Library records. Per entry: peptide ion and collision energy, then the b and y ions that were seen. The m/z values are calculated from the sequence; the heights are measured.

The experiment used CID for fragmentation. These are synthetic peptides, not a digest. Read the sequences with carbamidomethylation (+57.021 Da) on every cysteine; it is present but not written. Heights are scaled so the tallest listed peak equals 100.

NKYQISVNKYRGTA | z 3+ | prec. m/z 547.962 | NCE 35
1108.611(2) = y10
995.527(3) = y9
947.495(2) = b8
908.495(3) = y8
833.452(3) = b7
809.426(12) = y7
776.915(8) = b13++
764.418(7) = y13++
734.383(8) = b6
726.391(2) = b12++
700.370(100) = y12++
697.881(4) = b11++
695.383(8) = y6
647.351(5) = b5
619.830(8) = b10++
618.838(27) = y11++
567.289(22) = y5
554.809(4) = y10++
538.298(12) = b9++
534.267(4) = b4
498.267(15) = y9++
474.251(5) = b8++
454.751(7) = y8++
417.229(1) = b7++
406.208(11) = b3
405.217(9) = y7++
404.225(3) = y4
367.695(1) = b6++
348.195(3) = y6++
243.145(5) = b2

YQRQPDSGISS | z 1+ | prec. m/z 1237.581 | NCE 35
1132.538(9) = b10
1074.517(2) = y10
1045.506(5) = b9
946.459(5) = y9
932.422(2) = b8
875.401(3) = b7
788.369(100) = b6
662.299(3) = y7
576.289(5) = b4
450.219(1) = y5
448.230(7) = b3

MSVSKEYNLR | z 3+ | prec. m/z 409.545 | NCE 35
548.293(100) = y9++
504.777(21) = y8++
455.243(8) = y7++
219.080(5) = b2

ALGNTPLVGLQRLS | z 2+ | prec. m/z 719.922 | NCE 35
1254.716(5) = y12
1220.711(2) = b12
1083.652(12) = y10
1064.610(7) = b11
982.604(100) = y9
936.551(8) = b10
885.552(3) = y8
823.467(3) = b9
772.468(22) = y7
766.446(20) = b8
684.404(3) = y13++
673.399(78) = y6
667.377(45) = b7
627.862(21) = y12++
616.378(8) = y5
610.859(25) = b12++
599.351(2) = y11++
542.330(4) = y10++
503.294(19) = y4
491.806(6) = y9++
457.241(15) = b5
375.235(12) = y3
356.193(3) = b4

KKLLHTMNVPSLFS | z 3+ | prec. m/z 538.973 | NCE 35
755.434(94) = b13++
681.900(100) = b12++
625.358(10) = b11++
550.287(3) = y5
533.315(5) = b9++
483.365(1) = b4
426.760(3) = b7++
253.118(9) = y2

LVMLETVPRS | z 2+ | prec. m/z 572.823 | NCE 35
932.487(8) = y8
801.446(5) = y7
786.443(6) = b7
688.362(11) = y6
687.375(8) = b6
586.327(3) = b5
559.320(100) = y5
520.302(4) = b9++
516.281(2) = y9++
466.747(6) = y8++
458.272(6) = y4
457.284(3) = b4
359.204(13) = y3
344.200(2) = b3
213.160(2) = b2

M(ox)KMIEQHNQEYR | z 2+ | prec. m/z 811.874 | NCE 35
1448.630(10) = b11
1347.611(30) = y10
1285.566(40) = b10
1216.571(50) = y9
1103.486(90) = y8
1028.465(20) = b8
974.444(100) = y7
914.422(20) = b7
846.385(80) = y6
777.363(20) = b6
709.326(70) = y5
674.309(20) = y10++
649.305(30) = b5
595.283(30) = y4
520.262(20) = b4
407.178(20) = b3
338.182(50) = y2

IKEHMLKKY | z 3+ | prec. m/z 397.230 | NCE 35
880.507(2) = b7
819.455(1) = y6
752.412(1) = b6
682.396(4) = y5
639.328(3) = b5
551.355(7) = y4
538.800(100) = y8++
508.288(7) = b4
504.805(16) = b8++
474.752(46) = y7++
440.757(3) = b7++
438.271(5) = y3
410.231(8) = y6++
376.710(4) = b6++
371.229(3) = b3
341.701(13) = y5++
320.168(6) = b5++
310.176(5) = y2
254.648(3) = b4++
242.186(5) = b2
182.081(7) = y1

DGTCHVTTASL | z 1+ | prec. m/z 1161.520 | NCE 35
1046.494(48) = y10
1030.426(61) = b10
989.472(2) = y9
943.394(100) = b9
888.424(3) = y8
872.357(32) = b8
771.309(28) = b7
728.394(7) = y7
670.261(71) = b6
571.193(13) = b5
492.266(1) = y5

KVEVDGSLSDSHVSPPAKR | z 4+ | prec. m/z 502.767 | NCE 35
1030.505(1) = b10
891.516(1) = y8
828.446(4) = b8
826.424(10) = y16++
817.905(4) = b16++
776.889(9) = y15++
769.378(1) = b15++
754.457(2) = y7
720.852(3) = b14++
719.376(7) = y14++
715.362(18) = b7
690.865(6) = y13++
677.336(1) = b13++
655.389(7) = y6
647.349(27) = y12++
628.330(9) = b6
627.802(9) = b12++
594.299(2) = y17+++
590.807(100) = y11++
571.309(5) = b5
569.285(2) = b17+++
568.357(5) = y5
551.285(2) = y16+++
547.291(17) = y10++
545.606(1) = b16+++
489.778(11) = y9++
480.904(5) = b14+++
479.920(2) = y14+++
471.304(8) = y4
460.913(3) = y13+++
458.243(3) = b9++
456.282(3) = b4
451.893(1) = b13+++
446.262(6) = y8++
431.902(13) = y12+++
418.870(1) = b12+++
414.727(1) = b8++
394.207(12) = y11+++
377.732(2) = y7++
374.251(3) = y3
365.196(2) = y10+++
358.185(3) = b7++
357.213(3) = b3
328.198(3) = y6++
326.854(10) = y9+++
303.214(1) = y2
297.843(1) = y8+++
286.158(1) = b5++
284.682(6) = y5++
228.171(1) = b2
175.119(1) = y1

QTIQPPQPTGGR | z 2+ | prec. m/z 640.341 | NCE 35
1050.569(5) = y10
937.485(12) = y9
809.426(100) = y8
793.420(7) = b7
712.374(6) = y7
525.788(2) = y10++
487.262(25) = y5
471.256(19) = b4
469.246(3) = y9++
405.217(49) = y8++
356.690(1) = y7++
343.198(7) = b3
308.164(8) = y6++
289.162(1) = y3
230.114(4) = b2

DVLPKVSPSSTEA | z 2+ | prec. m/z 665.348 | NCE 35
1115.594(7) = y11
1111.599(16) = b11
1010.552(7) = b10
1002.510(100) = y10
923.520(5) = b9
905.457(3) = y9
836.488(1) = b8
777.362(4) = y8
739.435(33) = b7
678.294(13) = y7
652.403(15) = b6
620.825(55) = b12++
607.835(31) = y12++
591.262(37) = y6
558.301(85) = y11++
556.303(7) = b11++
553.334(2) = b5
505.779(2) = b10++
501.759(64) = y10++
494.209(2) = y5
462.263(2) = b9++
407.177(2) = y4
328.187(24) = b3
320.145(3) = y3
219.098(2) = y2
215.103(16) = b2